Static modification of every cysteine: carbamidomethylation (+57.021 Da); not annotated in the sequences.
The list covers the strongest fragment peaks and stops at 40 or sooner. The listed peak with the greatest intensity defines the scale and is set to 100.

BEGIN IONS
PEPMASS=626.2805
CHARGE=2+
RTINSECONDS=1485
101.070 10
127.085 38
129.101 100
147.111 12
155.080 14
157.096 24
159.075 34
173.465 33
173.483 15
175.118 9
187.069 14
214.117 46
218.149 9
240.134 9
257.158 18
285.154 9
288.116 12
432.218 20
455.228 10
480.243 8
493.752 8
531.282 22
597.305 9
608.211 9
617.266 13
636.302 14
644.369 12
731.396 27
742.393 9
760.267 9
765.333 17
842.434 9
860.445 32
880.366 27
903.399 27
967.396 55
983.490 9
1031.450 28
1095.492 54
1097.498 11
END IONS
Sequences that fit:
* GVGASDEEM(+15.99)AAAK | firm
Mods: oxidation on M9
Molecular formula: C49H82N14O22S
Monoisotopic mass: 1250.5449 Da
Precursor error: +1.2 ppm
Intensity explained: 47%
Bond coverage: 8 of 12
Observed mass: 1250.546 Da
Interpreted peaks:
* 129.101 = a2
* 147.111 = y1
* 157.096 = b2
* 214.117 = b3
* 218.149 = y2
* 257.158 = a4
* 285.154 = b4
* 617.266 = parent-H2O++
* 636.302 = y6
* 765.333 = y7
* 880.366 = y8
* 903.399 = y9-CH4SO
* 967.396 = y9
* 1031.450 = y11-CH4SO

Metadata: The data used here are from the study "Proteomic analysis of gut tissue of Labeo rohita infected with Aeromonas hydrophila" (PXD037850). The sample is from Labeo rohita. Sample conditions: material: intestine tissue; treatment: vehicle (PBS injection); time: 48 hours post infection. Proteins were cut into peptides with trypsin. Recorded with HCD fragmentation (instrument: Orbitrap Fusion).